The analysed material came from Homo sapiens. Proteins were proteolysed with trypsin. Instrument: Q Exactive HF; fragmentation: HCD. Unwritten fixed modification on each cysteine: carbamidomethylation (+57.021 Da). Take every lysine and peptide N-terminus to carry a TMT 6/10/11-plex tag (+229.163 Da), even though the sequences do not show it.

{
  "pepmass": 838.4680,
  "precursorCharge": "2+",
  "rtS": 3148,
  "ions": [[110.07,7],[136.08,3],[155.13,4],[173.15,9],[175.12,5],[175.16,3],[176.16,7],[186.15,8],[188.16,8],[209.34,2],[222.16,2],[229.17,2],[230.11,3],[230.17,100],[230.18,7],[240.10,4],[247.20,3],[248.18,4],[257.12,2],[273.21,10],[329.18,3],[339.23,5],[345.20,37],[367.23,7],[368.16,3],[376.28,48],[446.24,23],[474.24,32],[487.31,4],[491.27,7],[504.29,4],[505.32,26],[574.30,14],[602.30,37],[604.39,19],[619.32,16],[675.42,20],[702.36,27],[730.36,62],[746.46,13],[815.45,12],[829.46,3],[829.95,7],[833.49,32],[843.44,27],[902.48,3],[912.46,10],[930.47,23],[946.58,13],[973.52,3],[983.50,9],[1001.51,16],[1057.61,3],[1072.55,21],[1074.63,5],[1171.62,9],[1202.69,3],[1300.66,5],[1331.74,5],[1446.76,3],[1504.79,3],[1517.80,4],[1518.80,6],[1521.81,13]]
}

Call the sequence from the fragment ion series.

The neutral mass calculated from the precursor m/z 838.4680 and charge 2+ is 1674.921 Da.

From the C-terminus, the y series, with water plus one proton (19.018) as its origin:
y1 376.28: +357.26 = K(+229.16)
y2 505.32: +129.04 = E
y3 604.39: +99.07 = V
y4 675.42: +71.03 = A
y5 746.46: +71.04 = A
y6 833.49: +87.03 = S
y7 946.58: +113.09 = L/I
y8 1074.63: +128.05 = Q
y9 1202.69: +128.06 = Q
y10 1331.74: +129.05 = E
Last y ion to MH+: 344.19 = D with the terminal +229.16

b series | from N-terminus | start H+ (1.007):
b1 345.20: +344.19 = D with the terminal +229.16
b2 474.24: +129.04 = E
b3 602.30: +128.06 = Q
b4 730.36: +128.06 = Q
b5 843.44: +113.08 = L/I
b6 930.47: +87.03 = S
b7 1001.51: +71.04 = A
b8 1072.55: +71.04 = A
b9 1171.62: +99.07 = V
b10 1300.66: +129.04 = E
Subtracting water and the last b ion from MH+: 357.26 = K(+229.16)

It matches DEQQISAAVEK, which is 1674.919 Da by calculation. Telling L from I takes more than these masses.

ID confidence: 99%
Peaks accounted for: {"230.11": "internal-SAA", "230.17": "whole tag", "257.12": "internal-QQ", "329.18": "internal-QIS", "345.20": "b1", "376.28": "y1", "446.24": "a2", "474.24": "b2", "487.31": "y2-H2O", "505.32": "y2", "574.30": "a3", "602.30": "b3", "604.39": "y3", "675.42": "y4", "702.36": "a4", "730.36": "b4", "746.46": "y5", "815.45": "a5", "829.46": "precursor-H2O++", "829.95": "precursor-NH3++", "833.49": "y6", "843.44": "b5", "902.48": "a6", "912.46": "b6-H2O", "930.47": "b6", "946.58": "y7", "973.52": "a7", "983.50": "b7-H2O", "1001.51": "b7", "1057.61": "y8-NH3", "1072.55": "b8", "1074.63": "y8", "1171.62": "b9", "1202.69": "y9", "1300.66": "b10", "1331.74": "y10"}